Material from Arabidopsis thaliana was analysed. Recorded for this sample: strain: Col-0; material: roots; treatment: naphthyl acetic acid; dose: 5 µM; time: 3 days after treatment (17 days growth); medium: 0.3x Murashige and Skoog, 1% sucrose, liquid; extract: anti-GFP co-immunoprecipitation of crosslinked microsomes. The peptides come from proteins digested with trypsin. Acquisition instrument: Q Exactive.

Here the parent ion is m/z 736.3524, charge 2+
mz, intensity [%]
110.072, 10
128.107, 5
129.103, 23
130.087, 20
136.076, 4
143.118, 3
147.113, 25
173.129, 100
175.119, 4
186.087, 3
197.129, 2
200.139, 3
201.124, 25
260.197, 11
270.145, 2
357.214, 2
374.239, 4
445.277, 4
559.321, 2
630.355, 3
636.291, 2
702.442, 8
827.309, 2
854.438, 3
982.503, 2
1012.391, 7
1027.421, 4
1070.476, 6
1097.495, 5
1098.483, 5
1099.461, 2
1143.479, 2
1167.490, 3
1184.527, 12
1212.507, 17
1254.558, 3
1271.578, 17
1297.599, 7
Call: unknown
Precursor neutral mass: 1470.690 Da